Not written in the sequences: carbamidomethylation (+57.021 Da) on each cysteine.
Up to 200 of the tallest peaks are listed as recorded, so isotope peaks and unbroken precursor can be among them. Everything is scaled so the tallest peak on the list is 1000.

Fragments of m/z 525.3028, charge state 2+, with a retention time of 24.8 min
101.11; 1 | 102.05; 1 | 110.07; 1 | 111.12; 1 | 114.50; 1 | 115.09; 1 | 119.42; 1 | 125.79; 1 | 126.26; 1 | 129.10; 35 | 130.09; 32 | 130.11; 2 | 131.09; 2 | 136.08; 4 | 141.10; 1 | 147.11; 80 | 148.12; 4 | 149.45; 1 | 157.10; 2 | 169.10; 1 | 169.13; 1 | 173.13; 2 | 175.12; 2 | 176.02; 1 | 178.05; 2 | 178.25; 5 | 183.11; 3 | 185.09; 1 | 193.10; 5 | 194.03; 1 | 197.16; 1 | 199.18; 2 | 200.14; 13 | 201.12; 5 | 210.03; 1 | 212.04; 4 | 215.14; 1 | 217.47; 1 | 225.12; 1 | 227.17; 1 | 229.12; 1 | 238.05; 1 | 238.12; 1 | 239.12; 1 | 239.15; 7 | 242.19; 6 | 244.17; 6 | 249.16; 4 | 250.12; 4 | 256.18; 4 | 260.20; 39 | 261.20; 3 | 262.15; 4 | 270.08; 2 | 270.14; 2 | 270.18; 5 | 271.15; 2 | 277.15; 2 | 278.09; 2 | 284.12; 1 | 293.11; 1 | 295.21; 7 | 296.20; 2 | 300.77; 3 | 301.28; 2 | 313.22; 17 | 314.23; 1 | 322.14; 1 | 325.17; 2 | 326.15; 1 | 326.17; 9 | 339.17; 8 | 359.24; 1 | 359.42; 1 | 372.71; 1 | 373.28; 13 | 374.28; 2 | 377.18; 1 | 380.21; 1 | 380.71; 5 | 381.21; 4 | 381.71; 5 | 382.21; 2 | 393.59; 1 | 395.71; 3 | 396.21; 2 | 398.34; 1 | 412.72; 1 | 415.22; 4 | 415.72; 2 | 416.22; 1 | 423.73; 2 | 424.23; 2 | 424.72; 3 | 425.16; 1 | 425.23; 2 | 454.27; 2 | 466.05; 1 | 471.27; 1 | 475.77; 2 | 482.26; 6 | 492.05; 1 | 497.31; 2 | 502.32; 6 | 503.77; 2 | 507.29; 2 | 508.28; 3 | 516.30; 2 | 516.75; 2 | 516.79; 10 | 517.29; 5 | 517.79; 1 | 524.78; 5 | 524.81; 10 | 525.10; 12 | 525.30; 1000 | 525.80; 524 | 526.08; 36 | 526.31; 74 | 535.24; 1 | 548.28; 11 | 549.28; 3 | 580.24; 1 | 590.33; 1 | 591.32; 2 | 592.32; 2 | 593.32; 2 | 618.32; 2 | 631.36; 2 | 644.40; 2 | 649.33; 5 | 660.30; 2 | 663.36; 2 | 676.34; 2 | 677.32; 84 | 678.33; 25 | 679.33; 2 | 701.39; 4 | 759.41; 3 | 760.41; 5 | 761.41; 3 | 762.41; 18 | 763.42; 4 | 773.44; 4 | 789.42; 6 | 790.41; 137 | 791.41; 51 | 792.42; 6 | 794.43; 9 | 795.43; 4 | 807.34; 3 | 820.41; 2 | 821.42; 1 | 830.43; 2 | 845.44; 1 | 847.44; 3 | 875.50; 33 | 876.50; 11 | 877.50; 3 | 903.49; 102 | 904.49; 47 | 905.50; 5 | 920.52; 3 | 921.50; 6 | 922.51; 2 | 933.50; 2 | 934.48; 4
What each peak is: y1 147.11; y2 260.20; y3 373.28; y4 502.32; y5 631.36; y6 794.43; y7^2 475.77; b2 256.18; b4 548.28; b5 677.32; b5^2 339.17; b6 790.41; b6^2 395.71; b7 903.49; y1-H2O 129.10; y1-NH3 130.09; y2-H2O 242.19; y7-NH3 933.50; b2-NH3 239.15; b5-NH3 660.30; a5 649.33; a6 762.41; a7 875.50; p-H2O^2 516.30; p-NH3^2 516.79; p^2 525.30; int. II-CO 199.18; int. II 227.17; int. YQ[+0.9840] 293.11; int. YQ[+0.9840]EI 535.24; immonium K 101.11; immonium E 102.05; immonium Y 136.08; y1-H2O isotope 130.11; y1-NH3 isotope 131.09; y1 isotope 148.12; y2 isotope 261.20; y3 isotope 374.28; b6^2 isotope 396.21; p-NH3^2 isotope 517.29; p-NH3^2 2nd isotope 517.79; p^2 isotope 525.80; p^2 2nd isotope 526.31; b4 isotope 549.28; b5 isotope 678.33; b5 2nd isotope 679.33; a6 isotope 763.42; b6 isotope 791.41; b6 2nd isotope 792.42; y6 isotope 795.43; a7 isotope 876.50; a7 2nd isotope 877.50; b7 isotope 904.49; b7 2nd isotope 905.50
Candidate peptides: {"VRYQ[+0.9840]EIIK": "secure, 99%"}
PTMs: deamidation on Q4 | Calculated monoisotopic mass: 1048.5917 Da | Precursor mass error: -0.6 ppm | Residues the ladder does not order: none

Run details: The biological source of the sample is Arabidopsis thaliana. Recorded for this sample: material: seedlings, MIK2-HA gel band; genotype: 35S::MIK2-HA overexpression; time: 2 weeks; medium: 1/2 MS plates; extract: anti-HA immunoprecipitation, in-gel trypsin digest. The digesting enzyme was trypsin. Run on Orbitrap Fusion Lumos, fragmented with HCD.